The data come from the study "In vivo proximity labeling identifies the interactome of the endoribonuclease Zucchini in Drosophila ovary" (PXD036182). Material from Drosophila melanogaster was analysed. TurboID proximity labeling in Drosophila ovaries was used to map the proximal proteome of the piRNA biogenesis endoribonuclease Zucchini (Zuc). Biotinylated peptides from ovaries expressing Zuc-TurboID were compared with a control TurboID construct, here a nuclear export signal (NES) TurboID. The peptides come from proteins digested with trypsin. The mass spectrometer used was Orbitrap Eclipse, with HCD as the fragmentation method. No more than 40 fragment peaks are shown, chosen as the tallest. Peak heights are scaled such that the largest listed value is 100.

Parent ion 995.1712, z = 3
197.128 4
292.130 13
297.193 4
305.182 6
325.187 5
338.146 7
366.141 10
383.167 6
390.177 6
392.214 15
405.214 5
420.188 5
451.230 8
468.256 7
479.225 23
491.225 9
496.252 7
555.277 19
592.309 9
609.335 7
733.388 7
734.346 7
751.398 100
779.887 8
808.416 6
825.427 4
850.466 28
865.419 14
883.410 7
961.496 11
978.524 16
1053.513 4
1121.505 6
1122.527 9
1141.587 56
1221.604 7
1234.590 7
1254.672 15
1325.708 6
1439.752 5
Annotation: 751.398 = y7, 1141.587 = y10, 850.466 = y8, 555.277 = y5, 978.524 = y9, 392.214 = y4, 1254.672 = y11, 292.130 = YQ internal, 961.496 = y9-NH3, 1122.527 = b12-H2O, 468.256 = a6, 733.388 = y7-H2O, 609.335 = b7, 1221.604 = b13-H2O, 883.410 = b9, 496.252 = b6, 383.167 = b5, 305.182 = y3, 390.177 = GFNA internal, 1325.708 = y12, 1439.752 = y13, 420.188 = TGFN internal, 325.187 = QVP internal, 405.214 = IYQ internal, 197.128 = VP internal, 1053.513 = b11
ID: [Carbamidomethyl]-GGPGGIIC[Carbamidomethyl]NIGSVTGFNAIYQVPVYSGTK
Probability: 40%